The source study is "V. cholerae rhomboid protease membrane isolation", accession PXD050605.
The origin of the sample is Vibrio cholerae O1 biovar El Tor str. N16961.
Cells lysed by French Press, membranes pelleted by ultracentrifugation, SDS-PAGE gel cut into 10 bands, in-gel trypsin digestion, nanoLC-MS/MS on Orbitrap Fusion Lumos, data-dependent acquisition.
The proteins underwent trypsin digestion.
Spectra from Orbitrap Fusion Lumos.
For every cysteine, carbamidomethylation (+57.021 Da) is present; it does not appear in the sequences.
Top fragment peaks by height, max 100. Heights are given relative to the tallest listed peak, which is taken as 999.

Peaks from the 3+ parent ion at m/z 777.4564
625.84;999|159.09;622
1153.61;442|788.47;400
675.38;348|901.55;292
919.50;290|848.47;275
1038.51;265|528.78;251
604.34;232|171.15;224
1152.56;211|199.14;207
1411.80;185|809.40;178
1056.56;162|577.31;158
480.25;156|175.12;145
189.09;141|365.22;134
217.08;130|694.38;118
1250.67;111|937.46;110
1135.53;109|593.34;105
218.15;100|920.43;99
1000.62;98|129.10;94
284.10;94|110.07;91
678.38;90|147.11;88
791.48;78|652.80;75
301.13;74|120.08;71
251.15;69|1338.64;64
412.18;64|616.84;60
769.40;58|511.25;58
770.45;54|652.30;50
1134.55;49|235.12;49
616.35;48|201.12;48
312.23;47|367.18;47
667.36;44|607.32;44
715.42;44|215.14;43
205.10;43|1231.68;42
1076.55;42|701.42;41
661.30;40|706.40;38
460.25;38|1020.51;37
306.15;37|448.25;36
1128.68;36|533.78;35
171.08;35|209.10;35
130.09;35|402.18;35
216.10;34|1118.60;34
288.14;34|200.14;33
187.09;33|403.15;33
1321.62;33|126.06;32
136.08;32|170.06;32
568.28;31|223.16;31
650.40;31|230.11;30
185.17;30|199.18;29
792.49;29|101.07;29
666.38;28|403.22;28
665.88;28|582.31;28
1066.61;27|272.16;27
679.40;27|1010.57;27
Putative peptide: VVITQHLKPGEQVIIAGVSSVR (prob. 0.99)
Mods: none
Molecular formula: C104H180N30O30
Monoisotopic mass: 2329.3482 Da
Mass error: -0.3 ppm
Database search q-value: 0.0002
From protein: Periplasmic linker protein, putative (VC_1756, Q9KR86)
Organism: Vibrio cholerae
Order not shown by the fragments: T4-L7, P9-E11, G17-V18, S19-V21
Ion assignments: imm Q 101.07 | imm H 110.07 | a2 171.15 | y1 175.12 | b2 199.14 | b3 312.23 | int(TQH) 367.18 | int(PGEQ) 412.18 | y4 448.25 | int(PGEQV) 511.25 | b11-NH3++ 593.34 | y6 604.34 | b12++ 665.88 | b12++ M+1 666.38 | y7 675.38 | y14++ 706.40 | b13++ 715.42 | y15++ 770.45 | y8 788.47 | b7 791.48 | y9 901.55 | y10 1000.62 | y20++ 1066.61 | y11 1128.68 | y14 1411.80
Further peaks fit a co-eluting peptide: SEWNTQDTLDFAK (2+), giving y1 147.11 | b2 217.08 | y2 218.15 | y3 365.22 | y4 480.25 | y6 694.38 | y7 809.40 | y8 937.46 | y9 1038.51 | y10 1152.56 | y11 1338.64